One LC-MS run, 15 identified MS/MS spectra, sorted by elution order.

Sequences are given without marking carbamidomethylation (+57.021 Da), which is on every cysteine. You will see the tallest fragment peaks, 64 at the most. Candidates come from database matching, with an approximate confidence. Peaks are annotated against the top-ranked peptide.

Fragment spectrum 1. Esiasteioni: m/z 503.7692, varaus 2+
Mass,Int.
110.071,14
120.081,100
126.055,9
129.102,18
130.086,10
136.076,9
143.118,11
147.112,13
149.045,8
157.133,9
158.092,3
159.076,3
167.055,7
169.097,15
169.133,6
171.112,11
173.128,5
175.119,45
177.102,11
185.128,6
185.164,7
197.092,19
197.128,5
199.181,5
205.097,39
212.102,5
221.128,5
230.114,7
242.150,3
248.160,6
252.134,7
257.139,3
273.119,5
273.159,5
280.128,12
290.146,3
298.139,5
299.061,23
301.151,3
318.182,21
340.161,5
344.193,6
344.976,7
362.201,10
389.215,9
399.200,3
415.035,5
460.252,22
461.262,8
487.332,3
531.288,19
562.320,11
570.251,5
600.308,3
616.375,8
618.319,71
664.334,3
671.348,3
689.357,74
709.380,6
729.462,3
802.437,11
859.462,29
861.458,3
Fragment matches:
y1	175.119
y2	290.146
y4	460.252
y5	531.288
y7	689.357
y8	802.437
y9	859.462
b2	205.097
b3	318.182
b4	389.215
b7	618.319
y1-NH3	158.092
y2-NH3	273.119
y5-H2O²⁺	257.139
y6-NH3²⁺	301.151
y7-H2O	671.348
b7-H2O	600.308
a2	177.102
internal GL-CO	143.118
internal LA-CO	157.133
internal AS	159.076
internal GL	171.112
internal LA	185.128
internal ASA-H2O	212.102
internal ASA	230.114
internal GLA	242.150
imm. F	120.081
Best hit: FGLASAAVDR (secure, 99%)

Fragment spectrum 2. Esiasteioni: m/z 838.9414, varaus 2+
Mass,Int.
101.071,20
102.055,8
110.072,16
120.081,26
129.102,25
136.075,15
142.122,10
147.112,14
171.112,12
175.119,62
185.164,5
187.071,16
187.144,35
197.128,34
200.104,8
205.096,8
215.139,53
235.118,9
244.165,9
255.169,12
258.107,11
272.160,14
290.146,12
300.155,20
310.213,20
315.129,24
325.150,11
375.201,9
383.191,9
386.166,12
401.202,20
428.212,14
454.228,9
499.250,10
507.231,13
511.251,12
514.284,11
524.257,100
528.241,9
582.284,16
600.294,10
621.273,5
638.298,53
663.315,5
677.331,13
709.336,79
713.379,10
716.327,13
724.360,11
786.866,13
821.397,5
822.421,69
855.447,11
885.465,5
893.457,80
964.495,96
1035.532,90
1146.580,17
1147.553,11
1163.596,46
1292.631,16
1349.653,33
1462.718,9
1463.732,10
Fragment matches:
y1	175.119
y2	290.146
y4	524.257
y5	638.298
y6	709.336
y7	822.421
y8	893.457
y9	964.495
y10	1035.532
y11	1163.596
y12	1292.631
y13	1349.653
b2	215.139
b5	514.284
b7	713.379
y4-NH3	507.231
y5-NH3	621.273
b2-H2O	197.128
b3-H2O	310.213
a2	187.144
internal LG	171.112
internal GE	187.071
internal QA	200.104
internal PH	235.118
internal EQ	258.107
internal TLG	272.160
internal LGE	300.155
internal GEQ	315.129
internal GEQA	386.166
internal TLGE	401.202
internal LGEQ	428.212
imm. Q	101.071
imm. E	102.055
imm. H	110.072
Best hit: ITLGEQAAALANPHDR (secure, 99%)

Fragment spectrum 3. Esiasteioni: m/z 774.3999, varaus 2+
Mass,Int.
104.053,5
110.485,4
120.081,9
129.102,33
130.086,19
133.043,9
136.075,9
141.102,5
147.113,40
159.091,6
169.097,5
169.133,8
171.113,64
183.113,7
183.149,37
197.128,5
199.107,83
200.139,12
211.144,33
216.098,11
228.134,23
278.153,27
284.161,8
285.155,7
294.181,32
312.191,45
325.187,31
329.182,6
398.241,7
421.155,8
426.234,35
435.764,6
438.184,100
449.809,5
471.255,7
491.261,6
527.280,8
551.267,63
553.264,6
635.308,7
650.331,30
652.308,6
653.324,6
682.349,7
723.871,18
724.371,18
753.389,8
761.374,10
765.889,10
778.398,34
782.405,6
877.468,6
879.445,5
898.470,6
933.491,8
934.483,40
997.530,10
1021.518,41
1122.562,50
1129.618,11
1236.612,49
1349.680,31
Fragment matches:
y1	147.113
y2	278.153
y3	438.184
y4	551.267
y5	650.331
y6	778.398
y7	877.468
y8	934.483
y9	1021.518
y10	1122.562
y11	1236.612
y12	1349.680
y13²⁺	723.871
b2	199.107
b3	312.191
b4	426.234
b5	527.280
b10	997.530
y1-H2O	129.102
y1-NH3	130.086
y3-NH3	421.155
y6-NH3	761.374
b3-H2O	294.181
b7-H2O	653.324
a2	171.113
a4	398.241
p-NH3²⁺	765.889
internal PL-CO	183.149
internal LN-CO	200.139
internal PL	211.144
internal NT	216.098
internal LN	228.134
internal GVQ	285.155
internal PLN	325.187
internal LNT	329.182
imm. M	104.053
imm. C(cam)	133.043
y13²⁺ iso1	724.371
Best hit: TPLNTSGVQVICMK (secure, 99%)

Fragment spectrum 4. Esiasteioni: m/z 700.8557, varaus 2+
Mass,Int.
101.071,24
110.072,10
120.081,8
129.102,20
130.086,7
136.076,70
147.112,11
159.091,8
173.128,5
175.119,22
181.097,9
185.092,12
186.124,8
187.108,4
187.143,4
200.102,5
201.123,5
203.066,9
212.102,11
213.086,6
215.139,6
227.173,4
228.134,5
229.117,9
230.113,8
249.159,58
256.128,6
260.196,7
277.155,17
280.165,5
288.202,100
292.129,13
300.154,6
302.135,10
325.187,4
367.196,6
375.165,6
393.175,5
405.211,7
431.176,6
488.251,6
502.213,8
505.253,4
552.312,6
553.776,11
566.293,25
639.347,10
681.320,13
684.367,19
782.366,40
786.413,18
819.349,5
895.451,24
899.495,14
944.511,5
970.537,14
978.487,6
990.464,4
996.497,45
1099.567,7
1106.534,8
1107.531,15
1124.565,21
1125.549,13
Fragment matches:
y1	175.119
y2	288.202
y4	566.293
y5	681.320
y6	782.366
y7	895.451
y8	996.497
y9	1124.565
b2	277.155
b3	405.211
y8-H2O	978.487
y9-NH3	1107.531
y9-H2O²⁺	553.776
b4-H2O	488.251
a2	249.159
internal TL-CO	187.143
internal DI-CO	201.123
internal QT-H2O	212.102
internal TL	215.139
internal DI	229.117
internal QT	230.113
internal YQ	292.129
internal YQT-H2O	375.165
internal YQT	393.175
imm. Q	101.071
imm. Y	136.076
Best hit: LYQTLTDYDIR (secure, 99%)

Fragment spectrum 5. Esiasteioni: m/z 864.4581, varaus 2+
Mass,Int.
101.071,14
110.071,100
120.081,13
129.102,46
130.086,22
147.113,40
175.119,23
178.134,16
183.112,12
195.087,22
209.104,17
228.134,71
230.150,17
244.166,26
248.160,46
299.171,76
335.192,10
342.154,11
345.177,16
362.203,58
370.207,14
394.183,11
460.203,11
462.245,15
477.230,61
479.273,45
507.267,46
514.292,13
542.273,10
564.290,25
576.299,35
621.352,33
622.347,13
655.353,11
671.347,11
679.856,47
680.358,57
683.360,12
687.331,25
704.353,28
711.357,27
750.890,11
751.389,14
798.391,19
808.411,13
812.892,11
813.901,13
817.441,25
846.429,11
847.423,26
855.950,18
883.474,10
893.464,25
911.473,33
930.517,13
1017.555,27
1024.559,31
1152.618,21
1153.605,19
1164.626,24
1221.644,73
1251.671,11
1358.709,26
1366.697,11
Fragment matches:
y1	147.113
y2	248.160
y3	362.203
y4	477.230
y5	576.299
y6	704.353
y7	817.441
y8	930.517
y9	1017.555
y10	1164.626
y11	1221.644
y12	1358.709
y12²⁺	679.856
y14²⁺	750.890
b2	228.134
b3	299.171
b4	370.207
b5	507.267
b6	564.290
b7	711.357
b8	798.391
b9	911.473
b10	1024.559
b11	1152.618
y1-H2O	129.102
y1-NH3	130.086
y2-H2O	230.150
y3-NH3	345.177
y4-NH3	460.203
y6-NH3	687.331
y12-NH3²⁺	671.347
b9-H2O	893.464
a5	479.273
a7	683.360
a9	883.474
p-NH3²⁺	855.950
internal HG	195.087
internal AH	209.104
internal HGF	342.154
internal NAAH	394.183
imm. Q	101.071
imm. H	110.071
imm. F	120.081
y12²⁺ iso1	680.358
y14²⁺ iso1	751.389
Best hit: INAAHGFSLIQVDNTK (secure, 99%)

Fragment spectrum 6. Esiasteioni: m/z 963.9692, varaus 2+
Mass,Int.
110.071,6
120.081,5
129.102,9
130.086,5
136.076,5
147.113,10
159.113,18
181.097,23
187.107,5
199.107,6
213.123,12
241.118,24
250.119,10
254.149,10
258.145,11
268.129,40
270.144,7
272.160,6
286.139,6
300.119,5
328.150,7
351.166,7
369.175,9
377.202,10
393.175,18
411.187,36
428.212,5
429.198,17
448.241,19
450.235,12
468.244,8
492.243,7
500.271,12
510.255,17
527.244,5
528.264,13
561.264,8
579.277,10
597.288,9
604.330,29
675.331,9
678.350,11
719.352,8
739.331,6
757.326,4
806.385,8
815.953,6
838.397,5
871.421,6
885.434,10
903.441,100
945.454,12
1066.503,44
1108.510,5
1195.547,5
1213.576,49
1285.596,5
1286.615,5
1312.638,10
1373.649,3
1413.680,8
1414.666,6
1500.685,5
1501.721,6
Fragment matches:
y1	147.113
y3	377.202
y4	448.241
y6	604.330
y7	719.352
y8	806.385
y9	903.441
y10	1066.503
y11	1213.576
y12	1312.638
y13	1413.680
y1-H2O	129.102
y1-NH3	130.086
y2-H2O	258.145
y9-H2O	885.434
b6-H2O	597.288
internal PT-H2O	181.097
internal PT	199.107
internal VAT-H2O	254.149
internal PTS-H2O	268.129
internal VAT	272.160
internal PTS	286.139
internal PSD	300.119
internal PSDGVA	527.244
imm. F	120.081
imm. Y	136.076
Best hit: [Acetyl]-SVPTSTVFYPSDGVATEK (secure, 99%)

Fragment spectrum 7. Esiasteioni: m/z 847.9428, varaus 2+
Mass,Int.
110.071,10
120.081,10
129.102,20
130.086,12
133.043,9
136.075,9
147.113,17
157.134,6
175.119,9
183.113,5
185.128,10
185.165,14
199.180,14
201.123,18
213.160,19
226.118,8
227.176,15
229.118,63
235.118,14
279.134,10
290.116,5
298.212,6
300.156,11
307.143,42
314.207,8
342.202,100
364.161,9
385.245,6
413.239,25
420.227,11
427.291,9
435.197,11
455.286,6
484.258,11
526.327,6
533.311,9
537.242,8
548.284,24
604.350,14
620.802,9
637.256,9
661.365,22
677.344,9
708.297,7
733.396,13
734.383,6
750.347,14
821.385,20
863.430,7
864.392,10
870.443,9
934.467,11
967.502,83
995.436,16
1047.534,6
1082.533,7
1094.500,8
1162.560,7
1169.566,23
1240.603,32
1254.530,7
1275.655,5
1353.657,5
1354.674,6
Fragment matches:
y1	147.113
y2	307.143
y3	420.227
y4	533.311
y5	604.350
y6	733.396
y7	870.443
y8	967.502
y8²⁺	484.258
y9	1082.533
y10	1169.566
y11	1240.603
y11²⁺	620.802
y12²⁺	677.344
b2	229.118
b3	342.202
b4	455.286
b5	526.327
b12	1275.655
y1-H2O	129.102
y1-NH3	130.086
y2-NH3	290.116
a2	201.123
a3	314.207
a4	427.291
internal LA-CO	157.134
internal LA	185.128
internal LL-CO	199.180
internal LL	227.176
internal PH	235.118
internal LLA	298.212
internal PHE	364.161
internal LLAS	385.245
internal DLLA	413.239
internal PHEA	435.197
internal PHEAL	548.284
internal PHEALI	661.365
imm. H	110.071
imm. C(cam)	133.043
Best hit: IDLLASDPHEALICK (secure, 99%)

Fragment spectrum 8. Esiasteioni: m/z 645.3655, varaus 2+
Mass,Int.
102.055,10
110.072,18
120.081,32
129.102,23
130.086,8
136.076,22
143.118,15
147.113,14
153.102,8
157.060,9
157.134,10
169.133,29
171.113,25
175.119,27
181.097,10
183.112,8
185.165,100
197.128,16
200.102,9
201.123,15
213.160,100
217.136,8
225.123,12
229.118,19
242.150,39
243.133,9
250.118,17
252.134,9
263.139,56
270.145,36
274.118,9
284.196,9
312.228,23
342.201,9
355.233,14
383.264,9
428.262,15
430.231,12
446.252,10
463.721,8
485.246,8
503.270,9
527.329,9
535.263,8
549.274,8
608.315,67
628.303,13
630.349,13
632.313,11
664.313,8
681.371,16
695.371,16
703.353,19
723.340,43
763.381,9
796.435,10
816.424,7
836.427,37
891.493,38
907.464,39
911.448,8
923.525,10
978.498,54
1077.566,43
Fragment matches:
y1	175.119
y5	608.315
y6	723.340
y7	836.427
y8	907.464
y9	978.498
y10	1077.566
b2	213.160
b3	312.228
b4	383.264
a2	185.165
internal VA-CO	143.118
internal VA	171.113
internal LD-CO	201.123
internal LD	229.118
internal VAA	242.150
internal IVA	284.196
internal IVAA	355.233
imm. F	120.081
Best hit: VIVAALDGTFQR (secure, 99%)

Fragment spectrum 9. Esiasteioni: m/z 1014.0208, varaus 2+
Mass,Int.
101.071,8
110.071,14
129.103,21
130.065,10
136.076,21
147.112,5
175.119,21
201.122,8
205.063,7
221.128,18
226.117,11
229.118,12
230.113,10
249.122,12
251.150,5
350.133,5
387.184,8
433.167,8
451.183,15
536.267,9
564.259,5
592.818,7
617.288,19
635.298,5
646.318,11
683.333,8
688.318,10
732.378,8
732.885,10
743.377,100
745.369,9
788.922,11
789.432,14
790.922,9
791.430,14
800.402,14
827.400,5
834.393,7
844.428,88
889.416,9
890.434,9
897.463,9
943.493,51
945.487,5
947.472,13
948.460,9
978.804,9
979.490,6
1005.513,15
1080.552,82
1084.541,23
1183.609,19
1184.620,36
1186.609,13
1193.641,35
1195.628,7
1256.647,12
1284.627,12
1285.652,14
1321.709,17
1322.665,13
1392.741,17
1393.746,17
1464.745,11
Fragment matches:
y1	175.119
y6	646.318
y7	743.377
y8	844.428
y9	943.493
y10	1080.552
y11	1193.641
y12	1321.709
y13	1392.741
y14²⁺	732.378
y15²⁺	788.922
b2	249.122
b4	451.183
b5	564.259
b6	635.298
b8	834.393
b9	947.472
b10	1084.541
b11	1183.609
y8-NH3	827.400
b4-H2O	433.167
b6-H2O	617.288
b7-H2O	688.318
a2	221.128
a5	536.267
p-NH3²⁺	1005.513
internal VT	201.122
internal DL	229.118
internal LH	251.150
internal FSD	350.133
internal SDLA	387.184
imm. Q	101.071
imm. H	110.071
y14²⁺ iso1	732.885
y13 iso1	1393.746
Best hit: TFSDLAAQLHVTPGSAQQR (secure, 99%)

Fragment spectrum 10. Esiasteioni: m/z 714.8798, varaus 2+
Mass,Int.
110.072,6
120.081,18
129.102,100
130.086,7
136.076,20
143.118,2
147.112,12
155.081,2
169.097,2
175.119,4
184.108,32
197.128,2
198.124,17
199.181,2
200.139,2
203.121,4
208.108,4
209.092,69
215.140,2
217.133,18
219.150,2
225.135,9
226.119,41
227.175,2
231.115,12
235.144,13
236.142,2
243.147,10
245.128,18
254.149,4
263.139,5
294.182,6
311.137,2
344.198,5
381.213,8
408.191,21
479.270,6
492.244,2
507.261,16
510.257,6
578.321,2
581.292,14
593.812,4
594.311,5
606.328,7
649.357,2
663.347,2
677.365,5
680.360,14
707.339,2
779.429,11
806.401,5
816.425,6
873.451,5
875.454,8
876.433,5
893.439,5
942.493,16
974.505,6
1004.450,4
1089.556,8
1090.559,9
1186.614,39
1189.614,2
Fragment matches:
y1	147.112
y2	294.182
y3	381.213
y4	510.257
y5	581.292
y6	680.360
y7	779.429
y8	942.493
y9	1089.556
y10	1186.614
y10²⁺	593.812
b2	243.147
y1-H2O	129.102
y1-NH3	130.086
y4-H2O	492.244
b2-H2O	225.135
b2-NH3	226.119
internal PFY	408.191
internal PFYV	507.261
internal PFYVV	606.328
internal PFYVVA	677.365
imm. F	120.081
imm. Y	136.076
y10²⁺ iso1	594.311
y9 iso1	1090.559
Best hit: NKPFYVVAESFK (secure, 99%)

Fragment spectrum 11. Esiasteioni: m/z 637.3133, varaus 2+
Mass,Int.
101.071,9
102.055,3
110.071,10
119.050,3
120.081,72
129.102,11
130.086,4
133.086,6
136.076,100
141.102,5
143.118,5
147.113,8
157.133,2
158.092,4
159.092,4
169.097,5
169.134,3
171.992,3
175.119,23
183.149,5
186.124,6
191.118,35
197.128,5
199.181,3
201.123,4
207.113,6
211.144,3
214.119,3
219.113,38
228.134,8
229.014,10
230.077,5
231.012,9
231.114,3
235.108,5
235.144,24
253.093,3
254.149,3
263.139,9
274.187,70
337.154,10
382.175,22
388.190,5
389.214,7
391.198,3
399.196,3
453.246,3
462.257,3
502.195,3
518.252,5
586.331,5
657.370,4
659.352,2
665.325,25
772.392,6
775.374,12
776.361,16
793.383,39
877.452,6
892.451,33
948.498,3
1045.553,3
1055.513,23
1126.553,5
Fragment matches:
y1	175.119
y2	274.187
y3	389.214
y4	518.252
y5	665.325
y6	793.383
y7	892.451
y8	1055.513
y9	1126.553
b2	219.113
b3	382.175
y1-NH3	158.092
y6-H2O	775.374
y6-NH3	776.361
y6-H2O²⁺	388.190
a2	191.118
internal AY-CO	207.113
internal VQ	228.134
internal AY	235.108
internal YV-CO	235.144
internal YV	263.139
internal YVQ	391.198
imm. Q	101.071
imm. E	102.055
imm. F	120.081
imm. Y	136.076
Best hit: FAYVQFEDVR (secure, 99%)

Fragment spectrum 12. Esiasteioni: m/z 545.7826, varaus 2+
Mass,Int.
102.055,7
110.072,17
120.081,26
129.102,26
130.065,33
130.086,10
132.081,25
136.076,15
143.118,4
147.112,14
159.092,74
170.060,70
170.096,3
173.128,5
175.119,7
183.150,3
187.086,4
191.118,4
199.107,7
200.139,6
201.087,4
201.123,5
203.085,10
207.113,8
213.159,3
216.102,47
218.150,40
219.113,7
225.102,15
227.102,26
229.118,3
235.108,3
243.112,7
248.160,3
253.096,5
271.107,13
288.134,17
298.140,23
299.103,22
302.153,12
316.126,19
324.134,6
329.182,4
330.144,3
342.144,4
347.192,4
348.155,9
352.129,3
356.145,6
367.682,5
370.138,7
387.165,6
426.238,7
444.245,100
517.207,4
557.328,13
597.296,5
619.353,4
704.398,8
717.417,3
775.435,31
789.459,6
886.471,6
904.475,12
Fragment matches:
y1	147.112
y2	218.150
y3	347.192
y4	444.245
y5	557.328
y6	704.398
y7	775.435
y8	904.475
b2	316.126
b3	387.165
y1-H2O	129.102
y1-NH3	130.086
y2-H2O	200.139
y2-NH3	201.123
y3-H2O	329.182
y4-H2O	426.238
y8-H2O	886.471
a2	288.134
internal AF-CO	191.118
internal PE-CO	199.107
internal EA	201.087
internal AF	219.113
internal PE	227.102
internal PEA	298.140
internal EAF-H2O	330.144
internal EAF	348.155
imm. E	102.055
imm. F	120.081
imm. W	159.092
Best hit: WEAFLPEAK (secure, 99%)

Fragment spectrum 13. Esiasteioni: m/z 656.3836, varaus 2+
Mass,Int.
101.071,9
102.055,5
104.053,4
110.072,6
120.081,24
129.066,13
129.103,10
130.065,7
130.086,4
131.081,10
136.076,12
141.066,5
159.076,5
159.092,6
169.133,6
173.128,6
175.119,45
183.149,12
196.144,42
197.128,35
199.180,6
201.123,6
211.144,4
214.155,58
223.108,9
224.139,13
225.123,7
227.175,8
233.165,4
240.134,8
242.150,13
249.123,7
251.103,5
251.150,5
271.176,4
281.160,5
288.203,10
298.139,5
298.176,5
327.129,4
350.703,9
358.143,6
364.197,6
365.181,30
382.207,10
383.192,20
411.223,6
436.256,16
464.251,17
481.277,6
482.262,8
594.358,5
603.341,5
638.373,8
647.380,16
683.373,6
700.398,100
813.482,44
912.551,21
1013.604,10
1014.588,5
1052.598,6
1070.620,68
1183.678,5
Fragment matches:
y1	175.119
y5	603.341
y6	700.398
y6²⁺	350.703
y7	813.482
y8	912.551
y9	1013.604
y10	1070.620
b2	242.150
y6-NH3	683.373
b2-H2O	224.139
b2-NH3	225.123
b3-H2O	281.160
b4-H2O	382.207
b4-NH3	383.192
b5-H2O	481.277
b5-NH3	482.262
b6-H2O	594.358
a1	101.071
a2	214.155
a3	271.176
p-H2O²⁺	647.380
internal GT-CO	131.081
internal GT-H2O	141.066
internal GT	159.076
internal TV-CO	173.128
internal LP-CO	183.149
internal LI-CO	199.180
internal TV	201.123
internal LP	211.144
internal LI	227.175
internal LPS	298.176
Best hit: QIGTVLPSLIDR (secure, 99%)

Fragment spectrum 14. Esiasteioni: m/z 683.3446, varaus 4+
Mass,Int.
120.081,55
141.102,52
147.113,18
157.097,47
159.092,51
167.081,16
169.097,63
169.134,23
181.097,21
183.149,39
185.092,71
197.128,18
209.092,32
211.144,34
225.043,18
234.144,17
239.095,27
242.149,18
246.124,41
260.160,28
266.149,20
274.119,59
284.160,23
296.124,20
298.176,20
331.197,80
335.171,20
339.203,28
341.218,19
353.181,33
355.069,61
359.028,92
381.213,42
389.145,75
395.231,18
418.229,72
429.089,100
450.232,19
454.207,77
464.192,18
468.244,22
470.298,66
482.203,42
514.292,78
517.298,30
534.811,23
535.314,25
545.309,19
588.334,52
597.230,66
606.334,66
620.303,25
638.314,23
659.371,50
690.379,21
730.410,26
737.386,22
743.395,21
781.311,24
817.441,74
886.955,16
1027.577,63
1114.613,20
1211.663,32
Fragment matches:
y1	147.113
y2	234.144
y3	331.197
y4	418.229
y5	517.298
y6	588.334
y7	659.371
y8	730.410
y9	817.441
y11	1027.577
y11²⁺	514.292
y12	1114.613
y13	1211.663
y13²⁺	606.334
y15²⁺	690.379
b2	209.092
b3	296.124
b4	482.203
b5	597.230
b7	781.311
y3-H2O²⁺	157.097
b4-H2O	464.192
a2	181.097
a4	454.207
internal PA-CO	141.102
internal PS-H2O	167.081
internal PA	169.097
internal PV-CO	169.134
internal PL-CO	183.149
internal PS	185.092
internal PV	197.128
internal PL	211.144
internal AAV	242.149
internal SW-CO	246.124
internal PAP	266.149
internal SW	274.119
internal SPV	284.160
internal TVP	298.176
internal PAPS	353.181
internal PSPV	381.213
internal SWD	389.145
internal PSPL	395.231
internal PAPSP	450.232
internal PSPVS	468.244
imm. W	159.092
Best hit: [Gln->pyro-Glu]-QPSWDPSPVSSTVPAPSPLSAAAVSPSK (secure, 99%)

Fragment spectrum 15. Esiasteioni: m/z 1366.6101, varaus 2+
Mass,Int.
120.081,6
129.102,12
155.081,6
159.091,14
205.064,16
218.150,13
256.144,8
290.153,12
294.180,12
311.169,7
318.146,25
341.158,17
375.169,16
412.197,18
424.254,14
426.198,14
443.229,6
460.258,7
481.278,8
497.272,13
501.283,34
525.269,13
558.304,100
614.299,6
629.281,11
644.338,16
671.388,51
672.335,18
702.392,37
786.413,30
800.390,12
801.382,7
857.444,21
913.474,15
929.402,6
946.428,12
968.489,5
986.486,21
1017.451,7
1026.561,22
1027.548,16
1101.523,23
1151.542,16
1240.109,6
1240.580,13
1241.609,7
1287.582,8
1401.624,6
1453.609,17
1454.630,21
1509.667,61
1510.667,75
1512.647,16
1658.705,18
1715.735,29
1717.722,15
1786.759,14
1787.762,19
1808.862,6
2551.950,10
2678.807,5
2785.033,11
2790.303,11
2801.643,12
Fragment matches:
y2	218.150
y4	501.283
y5	558.304
y6	671.388
y7	786.413
y8	857.444
y9	986.486
y10	1101.523
y11	1287.582
y12	1401.624
y14	1658.705
y15	1715.735
y16	1786.759
y17²⁺	929.402
b2	205.064
b3	318.146
b4	375.169
b10	946.428
b11	1017.451
y1-H2O	129.102
y9-H2O	968.489
b4-CH4SO	311.169
b5-CH4SO	424.254
b7-H2O	614.299
a3	290.153
internal GP	155.081
internal GPW	341.158
internal GPWA	412.197
imm. W	159.091
y16 iso1	1787.762
Best hit: M[Oxidation]GIGLGSENAAGPCNWDEADIGPWAK (secure, 99%)

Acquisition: Sample from Homo sapiens. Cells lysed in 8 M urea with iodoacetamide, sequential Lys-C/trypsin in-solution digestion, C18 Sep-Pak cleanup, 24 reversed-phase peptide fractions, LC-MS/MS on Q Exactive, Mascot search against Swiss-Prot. Recorded for this sample: run type: fraction series; strain: HCCLM3; material: cells; health: hepatocellular carcinoma; method: Q Exactive, data-dependent LC-MS/MS. Dissociation method: HCD.